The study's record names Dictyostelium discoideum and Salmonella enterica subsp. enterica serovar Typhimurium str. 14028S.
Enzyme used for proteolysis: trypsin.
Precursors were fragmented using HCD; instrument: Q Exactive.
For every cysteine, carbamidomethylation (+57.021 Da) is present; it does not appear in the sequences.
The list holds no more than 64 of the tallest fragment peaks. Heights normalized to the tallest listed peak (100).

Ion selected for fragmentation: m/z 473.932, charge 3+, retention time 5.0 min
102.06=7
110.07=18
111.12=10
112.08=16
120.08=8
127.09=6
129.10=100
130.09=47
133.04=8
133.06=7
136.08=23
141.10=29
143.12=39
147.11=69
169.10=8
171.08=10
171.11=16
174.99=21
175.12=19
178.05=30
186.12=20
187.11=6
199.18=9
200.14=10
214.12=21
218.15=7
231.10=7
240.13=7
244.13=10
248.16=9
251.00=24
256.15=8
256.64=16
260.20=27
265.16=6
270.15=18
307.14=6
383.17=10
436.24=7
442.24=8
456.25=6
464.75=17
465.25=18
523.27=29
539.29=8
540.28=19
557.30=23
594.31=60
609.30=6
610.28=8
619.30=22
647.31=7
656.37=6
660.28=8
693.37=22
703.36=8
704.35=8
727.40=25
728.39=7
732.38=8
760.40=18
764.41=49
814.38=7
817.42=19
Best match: KVNNTVAVASSTTK
Certainty: 99%
Not ruled out: none
Mods: none; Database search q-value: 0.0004; Source protein: RNA cytidine acetyltransferase (nat10, Q55EJ3); Position in protein: 806-819; Order taken from the database: K1-N4, S11-T12
Ion assignments:
y1-H2O 129.10
y1-NH3 130.09
y1 147.11
y2 248.16
b5-H2O²⁺ 270.15
y4 436.24
b4 456.25
y5 523.27
b5-H2O 539.29
b5-NH3 540.28
b5 557.30
y6 594.31
b6 656.37
y7 693.37
b7 727.40
y8 764.41